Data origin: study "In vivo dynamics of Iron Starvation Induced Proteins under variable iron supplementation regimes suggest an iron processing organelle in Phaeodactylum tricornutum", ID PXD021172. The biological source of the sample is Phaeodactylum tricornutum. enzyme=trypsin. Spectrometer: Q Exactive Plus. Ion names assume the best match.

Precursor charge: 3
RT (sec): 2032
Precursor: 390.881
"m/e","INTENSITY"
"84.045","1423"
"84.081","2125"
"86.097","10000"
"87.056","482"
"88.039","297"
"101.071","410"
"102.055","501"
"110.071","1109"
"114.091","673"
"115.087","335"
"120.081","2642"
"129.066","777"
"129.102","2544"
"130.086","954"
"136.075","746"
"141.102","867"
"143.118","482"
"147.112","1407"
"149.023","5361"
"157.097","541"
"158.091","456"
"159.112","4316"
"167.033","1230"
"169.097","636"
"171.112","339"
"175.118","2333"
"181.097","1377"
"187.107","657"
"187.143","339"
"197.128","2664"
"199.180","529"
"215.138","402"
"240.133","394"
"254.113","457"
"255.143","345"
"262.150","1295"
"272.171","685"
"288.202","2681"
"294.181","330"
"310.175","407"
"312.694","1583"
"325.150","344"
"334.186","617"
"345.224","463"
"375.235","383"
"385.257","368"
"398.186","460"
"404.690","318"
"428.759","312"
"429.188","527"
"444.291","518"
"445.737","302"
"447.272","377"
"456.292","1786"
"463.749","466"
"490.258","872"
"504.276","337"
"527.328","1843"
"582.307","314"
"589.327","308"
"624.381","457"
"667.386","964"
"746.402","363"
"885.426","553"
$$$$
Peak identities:
175.118	y1 +R
288.202	y2 +L
490.258	y4 +SD
589.327	y5 +V
398.186	b3 +M[Oxidation]LH
582.307	b5 +IA
158.091	y1-NH3
197.128	b2-CH4SO
334.186	b3-CH4SO
447.272	b4-CH4SO
86.097	immonium L/I
88.039	immonium D
110.071	immonium H
Match: M[Oxidation]LHIAVSDLR
Probability correct: 98%
Mods: oxidation on M1
Elemental formula: C50H87N15O15S
Calculated mass: 1169.6227 Da
Matched intensity: 32%
Bond coverage: 5 of 9
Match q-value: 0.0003
Protein match: Helicase ATP-binding domain-containing protein (PTTT1_LOCUS40659, A0A8J9X5G1)
Protein positions: 131-140
Species: Phaeodactylum tricornutum